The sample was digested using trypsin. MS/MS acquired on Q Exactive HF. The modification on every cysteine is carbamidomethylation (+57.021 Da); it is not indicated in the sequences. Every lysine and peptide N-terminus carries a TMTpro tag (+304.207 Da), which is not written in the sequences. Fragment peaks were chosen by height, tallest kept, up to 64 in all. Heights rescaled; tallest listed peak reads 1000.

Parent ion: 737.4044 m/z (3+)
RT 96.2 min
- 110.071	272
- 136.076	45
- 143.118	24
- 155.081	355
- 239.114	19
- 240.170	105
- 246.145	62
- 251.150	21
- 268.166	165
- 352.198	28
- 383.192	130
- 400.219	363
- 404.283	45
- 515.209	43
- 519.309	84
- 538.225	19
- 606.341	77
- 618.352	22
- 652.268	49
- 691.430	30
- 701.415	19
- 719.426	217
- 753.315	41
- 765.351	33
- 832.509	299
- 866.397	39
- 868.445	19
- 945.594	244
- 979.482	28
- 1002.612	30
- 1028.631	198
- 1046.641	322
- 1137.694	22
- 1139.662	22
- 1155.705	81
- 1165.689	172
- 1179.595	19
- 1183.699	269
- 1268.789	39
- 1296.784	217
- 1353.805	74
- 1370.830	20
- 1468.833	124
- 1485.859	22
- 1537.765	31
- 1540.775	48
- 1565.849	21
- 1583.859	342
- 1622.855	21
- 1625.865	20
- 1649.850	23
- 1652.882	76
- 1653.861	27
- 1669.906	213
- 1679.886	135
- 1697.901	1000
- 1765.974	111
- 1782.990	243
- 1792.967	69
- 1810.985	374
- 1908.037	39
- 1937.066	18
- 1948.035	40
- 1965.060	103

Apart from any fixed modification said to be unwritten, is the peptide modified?
No, there is none to report.

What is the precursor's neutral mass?
It comes to 2209.191 Da, via (m/z − 1.00728) × 3.

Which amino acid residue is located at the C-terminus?
N = asparagine.

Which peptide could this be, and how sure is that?
VDSILLTHIGDDNLPGIN
Confidence in the match: very strong

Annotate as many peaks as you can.
110.07  imm. H
155.08  int(PG)
239.11  int(TH)
246.15  y2
251.15  int(HI)
268.17  int(LPG)
352.20  int(LTH)
383.19  y4-NH3
400.22  y4
404.28  b1
519.31  b2
606.34  b3
691.43  a4
701.42  b4-H2O
719.43  b4
832.51  b5
945.59  b6
1028.63  b7-H2O
1046.64  b7
1155.71  a8
1165.69  b8-H2O
1183.70  b8
1268.79  a9
1296.78  b9
1353.81  b10
1468.83  b11
1565.85  b12-H2O
1583.86  b12
1669.91  a13
1679.89  b13-H2O
1697.90  b13
1782.99  a14
1792.97  b14-H2O
1810.99  b14
1908.04  b15
1937.07  a16
1948.04  b16-NH3
1965.06  b16

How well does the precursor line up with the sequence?
The m/z should be 737.4044 in theory, so the error is -0.1 ppm.

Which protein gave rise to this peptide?
Microtubule-associated protein 1B (Map1b, P15205), residues 304 to 321.

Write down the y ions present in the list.
y2 and y4.

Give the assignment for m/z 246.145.
You are looking at y2 at m/z 246.145, which corresponds to the last 2 residues (IN), charge 1+.